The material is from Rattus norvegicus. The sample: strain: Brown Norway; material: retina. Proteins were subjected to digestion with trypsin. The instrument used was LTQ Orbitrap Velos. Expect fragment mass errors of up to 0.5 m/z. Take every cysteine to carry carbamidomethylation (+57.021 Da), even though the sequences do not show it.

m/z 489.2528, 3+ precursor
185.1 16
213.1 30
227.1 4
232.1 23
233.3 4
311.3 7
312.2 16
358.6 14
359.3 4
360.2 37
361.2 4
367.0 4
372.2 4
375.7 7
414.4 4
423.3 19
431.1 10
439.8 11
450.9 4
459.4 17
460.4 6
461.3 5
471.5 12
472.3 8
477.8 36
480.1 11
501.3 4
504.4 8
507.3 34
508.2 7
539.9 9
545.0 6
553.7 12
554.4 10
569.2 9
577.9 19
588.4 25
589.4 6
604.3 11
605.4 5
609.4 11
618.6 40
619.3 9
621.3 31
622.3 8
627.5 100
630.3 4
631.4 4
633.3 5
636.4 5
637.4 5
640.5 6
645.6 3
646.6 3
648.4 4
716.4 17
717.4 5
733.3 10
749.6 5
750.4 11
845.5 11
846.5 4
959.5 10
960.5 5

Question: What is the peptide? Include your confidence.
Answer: LVVFEQENFQGR
Probability correct: 99%

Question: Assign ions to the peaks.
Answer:
627.5,y10²⁺
360.2,y3
507.3,y4
621.3,y5
213.1,b2
588.4,b5
232.1,y2
577.9,y9²⁺
423.3,b7²⁺
459.4,b4
716.4,b6
185.1,a2
312.2,b3
471.5,b8-H2O²⁺
553.7,b9²⁺
750.4,y6
604.3,y5-NH3
439.8,y7²⁺
845.5,b7
733.3,y6-NH3
959.5,b8
622.3,y5 iso1
504.4,y8²⁺
508.2,y4 iso1
311.3,y5²⁺
375.7,y6²⁺
460.4,b4 iso1
589.4,b5 iso1
637.4,b11-H2O²⁺
717.4,b6 iso1
960.5,b8 iso1
605.4,y5-NH3 iso1
361.2,y3 iso1
846.5,b7 iso1

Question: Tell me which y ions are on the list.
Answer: y2, y3, y4, y5, y6, y7, y8, y9 and y10.